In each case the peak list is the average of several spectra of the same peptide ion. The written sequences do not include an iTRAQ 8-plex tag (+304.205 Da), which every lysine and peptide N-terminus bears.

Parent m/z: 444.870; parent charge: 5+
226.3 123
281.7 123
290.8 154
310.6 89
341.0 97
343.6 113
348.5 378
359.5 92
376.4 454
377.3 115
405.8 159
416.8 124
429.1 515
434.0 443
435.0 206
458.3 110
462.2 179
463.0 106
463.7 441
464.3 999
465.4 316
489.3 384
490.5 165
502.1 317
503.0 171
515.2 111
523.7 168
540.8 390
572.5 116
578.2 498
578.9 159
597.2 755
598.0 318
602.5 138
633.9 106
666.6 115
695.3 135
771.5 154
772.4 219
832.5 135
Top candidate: ALLDDPVFRPLVEK (confidence 0.99)
Formula: C89[13C]14H170N24[15N]2O27
Bonds covered: 10 of 13
Source protein: L-ascorbate peroxidase 1, cytosolic (APX1, Q05431)
Residues the ladder does not order: P6-V7, F8-R9, P10-L11
Interpreted peaks: y1(2+) (226.3), y2(2+) (290.8), y7(2+) (597.2), y9(2+) (695.3), y9(3+) (463.7), y10(3+) (502.1), y12(3+) (578.2), b1 (376.4), b2 (489.3), b3 (602.5), b5 (832.5), b7(2+) (515.2), b9(2+) (666.6), b11(2+) (771.5), a1 (348.5), b1 iso1 (377.3), b2 iso1 (490.5)

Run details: Organism of origin: Arabidopsis thaliana. Method used for fragmentation: CID. Low-resolution MS/MS; allow 0.5 m/z on fragment masses.